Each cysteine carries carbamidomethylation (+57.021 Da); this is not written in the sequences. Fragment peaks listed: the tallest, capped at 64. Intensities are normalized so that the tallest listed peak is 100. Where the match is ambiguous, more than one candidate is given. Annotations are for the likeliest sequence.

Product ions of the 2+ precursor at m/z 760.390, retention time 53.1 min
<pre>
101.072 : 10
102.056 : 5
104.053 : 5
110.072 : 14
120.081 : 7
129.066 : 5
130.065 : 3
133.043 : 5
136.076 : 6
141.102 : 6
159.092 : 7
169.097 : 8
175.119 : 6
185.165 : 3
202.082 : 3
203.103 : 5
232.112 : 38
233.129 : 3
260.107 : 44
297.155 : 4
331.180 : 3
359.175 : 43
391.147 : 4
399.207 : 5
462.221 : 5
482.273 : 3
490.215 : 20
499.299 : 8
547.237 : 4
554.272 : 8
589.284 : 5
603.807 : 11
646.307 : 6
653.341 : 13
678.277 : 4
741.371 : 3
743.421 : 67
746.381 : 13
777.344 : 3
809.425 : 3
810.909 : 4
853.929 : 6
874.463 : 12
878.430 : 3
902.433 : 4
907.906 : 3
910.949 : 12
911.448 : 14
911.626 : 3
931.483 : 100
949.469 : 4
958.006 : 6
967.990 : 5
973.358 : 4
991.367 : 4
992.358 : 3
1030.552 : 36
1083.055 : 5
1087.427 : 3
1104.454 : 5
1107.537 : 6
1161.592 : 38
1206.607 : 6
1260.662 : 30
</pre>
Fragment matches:
y1	175.12
y4	499.30
y6	743.42
y7	874.46
y8	931.48
y9	1030.55
y10	1161.59
y11	1260.66
b2	260.11
b3	359.18
b4	490.22
b5	589.28
b6	646.31
b7	777.34
y4-NH3	482.27
a1	133.04
a2	232.11
a3	331.18
a4	462.22
imm M	104.05
imm F	120.08
Candidate sequences:
  CVVMVGMPFPNIR [strong]
Modifications: only the fixed ones
Formula: C67H110N18O16S3
Calculated mass: 1518.7509 Da
Measured neutral mass: 1518.765 Da
Stretches of unproven order: C1-V2, P8-F9, P10-I12

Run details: This one is from Homo sapiens. Recorded for this sample: strain: U2OS; material: cells; method: Q Exactive HF; fraction: F6. The protease here was trypsin. The experiment used HCD for fragmentation.